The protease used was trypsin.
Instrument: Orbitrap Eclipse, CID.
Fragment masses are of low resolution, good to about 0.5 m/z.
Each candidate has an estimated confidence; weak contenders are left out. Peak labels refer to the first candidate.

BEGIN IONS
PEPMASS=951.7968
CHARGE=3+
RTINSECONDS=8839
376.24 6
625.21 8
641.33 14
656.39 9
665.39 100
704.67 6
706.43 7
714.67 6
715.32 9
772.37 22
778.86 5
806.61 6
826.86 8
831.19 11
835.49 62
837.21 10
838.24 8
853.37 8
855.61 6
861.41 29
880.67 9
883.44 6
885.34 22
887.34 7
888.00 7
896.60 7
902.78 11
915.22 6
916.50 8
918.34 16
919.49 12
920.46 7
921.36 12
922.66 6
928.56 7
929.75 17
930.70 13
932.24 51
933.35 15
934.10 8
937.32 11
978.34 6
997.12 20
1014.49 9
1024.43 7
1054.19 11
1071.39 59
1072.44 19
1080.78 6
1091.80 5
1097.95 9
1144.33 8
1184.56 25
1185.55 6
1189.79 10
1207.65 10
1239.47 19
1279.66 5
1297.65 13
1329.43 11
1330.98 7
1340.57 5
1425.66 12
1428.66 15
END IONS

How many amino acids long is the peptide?
23 residues long.

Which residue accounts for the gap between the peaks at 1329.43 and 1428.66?
The two peaks differ by 99.23; this matches valine (V), residue mass 99.07.

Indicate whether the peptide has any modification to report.
Yes. Mods: a TMT 6/10/11-plex tag on the N-terminus and carbamidomethylation on C3.

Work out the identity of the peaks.
y5 at 641.33 | y6 at 772.37 | y7 at 885.34 | y8 at 1014.49 | y9 at 1071.39 | y10 at 1184.56 | y11 at 1297.65 | y12 at 1425.66 | y15^2 at 855.61 | y18^2 at 997.12 | b5 at 861.41 | b6 at 932.24 | b10 at 1329.43 | b11 at 1428.66 | b11^2 at 715.32 | b12^2 at 778.86 | b13^2 at 835.49 | b22^2 at 1340.57 | y11-H2O at 1279.66 | b18-H2O^2 at 1097.95 | b10^2 or y18^3 at 665.39 | b6 13C at 933.35 | y9 13C at 1072.44 | y10 13C at 1185.55

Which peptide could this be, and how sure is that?
(+229.16)-QVC(+57.02)EDAPDNAVQLLGELMNQSHR (99%)

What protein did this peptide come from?
N-acetylgalactosamine kinase (Galk2, Q68FH4), residues 347 to 369.

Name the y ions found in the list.
y5, y6, y7, y8, y9, y10, y11, y12, y15 and y18.